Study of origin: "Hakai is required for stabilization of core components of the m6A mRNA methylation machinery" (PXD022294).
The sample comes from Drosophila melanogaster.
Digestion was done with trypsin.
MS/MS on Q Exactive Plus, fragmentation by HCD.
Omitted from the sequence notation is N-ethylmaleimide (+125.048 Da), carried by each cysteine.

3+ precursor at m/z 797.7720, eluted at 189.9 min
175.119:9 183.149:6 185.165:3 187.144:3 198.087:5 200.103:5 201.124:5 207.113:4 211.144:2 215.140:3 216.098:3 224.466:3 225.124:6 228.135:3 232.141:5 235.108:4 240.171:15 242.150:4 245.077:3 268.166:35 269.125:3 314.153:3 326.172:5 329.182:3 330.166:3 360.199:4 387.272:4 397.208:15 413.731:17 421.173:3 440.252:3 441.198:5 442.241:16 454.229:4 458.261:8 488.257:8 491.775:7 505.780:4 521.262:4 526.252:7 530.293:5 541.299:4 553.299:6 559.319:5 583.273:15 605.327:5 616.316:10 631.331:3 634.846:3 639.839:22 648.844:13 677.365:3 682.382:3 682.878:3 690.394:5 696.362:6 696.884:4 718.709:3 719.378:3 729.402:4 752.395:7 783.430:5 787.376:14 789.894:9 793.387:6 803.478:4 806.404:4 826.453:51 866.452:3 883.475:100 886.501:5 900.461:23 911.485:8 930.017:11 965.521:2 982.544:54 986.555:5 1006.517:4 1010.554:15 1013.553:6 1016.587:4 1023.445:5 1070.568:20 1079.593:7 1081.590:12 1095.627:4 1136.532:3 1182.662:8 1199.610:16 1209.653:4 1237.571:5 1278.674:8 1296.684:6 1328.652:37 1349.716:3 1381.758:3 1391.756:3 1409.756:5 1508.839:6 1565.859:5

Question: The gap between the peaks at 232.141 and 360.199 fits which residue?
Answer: Subtraction gives 128.058, which matches the residue mass of glutamine (Q) (128.059).

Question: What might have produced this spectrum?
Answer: KLSEPLDQVAQSLVGPLQQQGR 0.99

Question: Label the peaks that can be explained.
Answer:
| m/z | ion |
|---|---|
| 175.119 | y1+ |
| 183.149 | internal PL-CO |
| 198.087 | internal QS-H2O |
| 200.103 | internal AQ |
| 201.124 | internal LS |
| 211.144 | internal PL |
| 216.098 | internal QS |
| 228.135 | internal QV |
| 232.141 | y2+ |
| 242.150 | internal LQ |
| 268.166 | internal GPL |
| 326.172 | internal PLD |
| 329.182 | internal QSL |
| 330.166 | internal LSE |
| 360.199 | y3+ |
| 413.731 | y7++ |
| 440.252 | b4-H2O+ |
| 442.241 | y8++ |
| 454.229 | internal PLDQ |
| 458.261 | b4+ |
| 488.257 | y4+ |
| 491.775 | y9++ |
| 505.780 | b9++ |
| 541.299 | b10++ |
| 553.299 | internal PLDQV |
| 605.327 | b11++ |
| 616.316 | y5+ |
| 639.839 | b12-H2O++ |
| 648.844 | b12++ |
| 682.382 | y13-H2O++ |
| 682.878 | y13-H2O++ M+1 |
| 729.402 | y6+ |
| 783.430 | b7+ |
| 826.453 | y7+ |
| 866.452 | y8-NH3+ |
| 883.475 | y8+ |
| 911.485 | b8+ |
| 965.521 | y9-NH3+ |
| 982.544 | y9+ |
| 1010.554 | b9+ |
| 1081.590 | b10+ |
| 1095.627 | y10+ |
| 1182.662 | y11+ |
| 1209.653 | b11+ |
| 1278.674 | b12-H2O+ |
| 1296.684 | b12+ |
| 1381.758 | y13+ |
| 1391.756 | b13-H2O+ |
| 1409.756 | b13+ |
| 1508.839 | b14+ |
| 1565.859 | b15+ |

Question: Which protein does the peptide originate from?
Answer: Elongator complex protein 1 (Elp1, Q9VGK7), residues 966 to 987; it is shared, with other genes numbering 1.

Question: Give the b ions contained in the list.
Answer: b4, b7, b8, b9, b10, b11, b12, b13, b14 and b15.

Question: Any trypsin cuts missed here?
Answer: It contains 1, located after K1.